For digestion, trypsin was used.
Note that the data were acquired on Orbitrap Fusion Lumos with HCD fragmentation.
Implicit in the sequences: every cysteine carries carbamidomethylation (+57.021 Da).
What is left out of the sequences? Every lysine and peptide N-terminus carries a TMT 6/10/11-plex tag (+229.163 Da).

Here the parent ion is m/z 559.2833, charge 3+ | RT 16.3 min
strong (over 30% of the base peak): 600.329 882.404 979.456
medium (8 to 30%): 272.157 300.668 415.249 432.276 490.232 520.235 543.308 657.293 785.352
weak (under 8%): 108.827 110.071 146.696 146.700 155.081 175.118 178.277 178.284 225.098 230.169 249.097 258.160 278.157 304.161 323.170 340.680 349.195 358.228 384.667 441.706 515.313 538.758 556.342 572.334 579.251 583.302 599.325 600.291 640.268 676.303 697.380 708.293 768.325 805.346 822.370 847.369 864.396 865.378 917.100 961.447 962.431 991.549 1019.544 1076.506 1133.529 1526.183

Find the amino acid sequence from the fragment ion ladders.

Precursor m/z 559.2833 at 3+ works out to 1674.828 Da neutral mass.

We read the y series from the C-terminus, starting from water plus a proton (19.018):
y1 175.118: +156.100 = R
y2 304.161: +129.043 = E
y4 520.235: +216.074 = maybe D + T, or E + S; order not shown
y5 657.293: +137.058 = H
y6 785.352: +128.059 = Q
y7 882.404: +97.052 = P
y8 979.456: +97.052 = P
y9 1076.506: +97.050 = P
y10 1133.529: +57.023 = G
Step from the final y ion to the whole peptide (MH+): 542.31 = a gap that this step does not resolve

b series (read from the N-terminus; start 1.007, a proton):
b1 358.228: +357.221 = Q with the terminal +229.16
b2 415.249: +57.021 = G
b3 543.308: +128.059 = Q
b4 600.329: +57.021 = G
b5 697.380: +97.051 = P
b 1019.544: +322.164 = a gap that this step does not resolve

These singly charged ions give only part of the sequence: QGQGPPPQH<gap 216.074>ER.

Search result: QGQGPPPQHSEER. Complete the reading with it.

- SE: calculated 216.075, observed 216.074
Whole peptide: calculated 1674.828 Da, measured 1674.828.

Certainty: 99%
Peak assignments: immonium H = 110.071, internal GP = 155.081, y1 = 175.118, internal HS = 225.098, intact tag = 230.169, y2 = 304.161, internal PPQ = 323.170, b1 = 358.228, y6-NH3++ = 384.667, b2 = 415.249, y7++ = 441.706, y8++ = 490.232, a3 = 515.313, y4 = 520.235, y9++ = 538.758, b3 = 543.308, a4 = 572.334, internal PQHSE = 579.251, b4-NH3 = 583.302, b4 = 600.329, y5-NH3 = 640.268, y5 = 657.293, internal PPQHSE = 676.303, b5 = 697.380, internal PQHSEE = 708.293, y6-NH3 = 768.325, y6 = 785.352, y7-H2O = 864.396, y7-NH3 = 865.378, y7 = 882.404, y8-H2O = 961.447, y8-NH3 = 962.431, y8 = 979.456, a8 = 991.549, b8 = 1019.544, y9 = 1076.506, y10 = 1133.529